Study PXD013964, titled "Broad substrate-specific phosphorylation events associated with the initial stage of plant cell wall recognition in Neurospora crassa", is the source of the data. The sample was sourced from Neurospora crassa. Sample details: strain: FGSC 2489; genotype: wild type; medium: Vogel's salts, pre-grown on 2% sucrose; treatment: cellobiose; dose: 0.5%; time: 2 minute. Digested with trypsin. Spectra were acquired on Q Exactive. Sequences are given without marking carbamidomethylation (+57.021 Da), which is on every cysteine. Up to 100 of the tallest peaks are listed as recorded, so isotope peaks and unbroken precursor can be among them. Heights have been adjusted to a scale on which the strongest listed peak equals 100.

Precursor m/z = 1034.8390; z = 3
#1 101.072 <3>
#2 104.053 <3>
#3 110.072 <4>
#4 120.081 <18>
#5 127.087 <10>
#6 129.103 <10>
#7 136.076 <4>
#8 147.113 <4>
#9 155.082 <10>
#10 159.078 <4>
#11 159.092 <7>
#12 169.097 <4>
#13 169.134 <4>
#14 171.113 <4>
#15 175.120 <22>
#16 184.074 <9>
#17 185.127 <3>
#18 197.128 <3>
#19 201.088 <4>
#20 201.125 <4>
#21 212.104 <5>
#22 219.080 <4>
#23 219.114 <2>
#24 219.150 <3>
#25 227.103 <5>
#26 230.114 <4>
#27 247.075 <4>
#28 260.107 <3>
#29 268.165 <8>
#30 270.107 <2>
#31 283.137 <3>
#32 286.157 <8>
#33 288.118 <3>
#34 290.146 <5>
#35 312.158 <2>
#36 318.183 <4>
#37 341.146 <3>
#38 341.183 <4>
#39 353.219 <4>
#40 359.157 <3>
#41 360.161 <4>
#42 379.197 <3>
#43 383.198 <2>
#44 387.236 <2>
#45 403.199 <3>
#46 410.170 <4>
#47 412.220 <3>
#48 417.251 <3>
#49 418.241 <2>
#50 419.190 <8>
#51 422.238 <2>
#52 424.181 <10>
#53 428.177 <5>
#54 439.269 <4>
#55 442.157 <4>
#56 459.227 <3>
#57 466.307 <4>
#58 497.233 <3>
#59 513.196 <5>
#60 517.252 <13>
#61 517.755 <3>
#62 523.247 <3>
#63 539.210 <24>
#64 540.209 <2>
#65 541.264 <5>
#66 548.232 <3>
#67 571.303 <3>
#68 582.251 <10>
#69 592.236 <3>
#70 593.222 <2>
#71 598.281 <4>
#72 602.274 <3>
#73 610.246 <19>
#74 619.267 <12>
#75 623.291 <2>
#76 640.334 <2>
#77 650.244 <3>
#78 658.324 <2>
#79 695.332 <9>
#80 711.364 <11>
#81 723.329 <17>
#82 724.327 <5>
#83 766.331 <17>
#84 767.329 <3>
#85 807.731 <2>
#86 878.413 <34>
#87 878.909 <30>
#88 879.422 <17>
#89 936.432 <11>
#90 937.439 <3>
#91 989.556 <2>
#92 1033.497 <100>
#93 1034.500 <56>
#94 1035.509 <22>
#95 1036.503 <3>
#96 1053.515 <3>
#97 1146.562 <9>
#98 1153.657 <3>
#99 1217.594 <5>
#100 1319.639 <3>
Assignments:
- 878.41: y16++
- 878.91: y16++ M+1
- 539.21: int(PPNDD)
- 175.12: y1+
- 610.25: int(PPNDDA)
- 120.08: immonium F
- 766.33: y6+
- 517.25: y9++
- 619.27: y5+
- 936.43: y8+
- 711.36: b8-H2O+
- 424.18: int(PPND)
- 1146.56: y10+
- 419.19: y3+
- 268.17: int(IPG)
- 513.20: int(PNDDA)
- 290.15: y2+
- 212.10: b3-H2O+
- 541.26: b6-H2O+
- 428.18: b5-H2O+
- 442.16: int(PNDD)
- 159.08: b2+
- 230.11: b3+
- 318.18: int(GLF)
- 417.25: int(GLFV)
- 517.76: y9++ M+1
- 359.16: b4+
- 101.07: immonium Q
- 104.05: immonium M
- 937.44: y8+ M+1
- 341.15: b4-H2O+
- 548.23: y4+
- 767.33: y6+ M+1
- 288.12: int(AES)
- 270.11: int(AES-H2O)
- 540.21: int(PPNDD) M+1
- 658.32: y12-NH3++
Sequences that fit:
1. SAAESIIGLFVMQPPNDDAIPGLFAEEDR (prob. 99%)
Theoretical neutral mass: 3101.5016 Da
Precursor error: -2.1 ppm
Explained intensity: 42%
From protein: Ser/Thr protein phosphatase (NCU09861, V5IL20)
Taxon: Neurospora crassa
Neutral mass: 3101.495 Da
Order not shown by the fragments: S1-A2, S5-Q13, P14-A19, G22-L23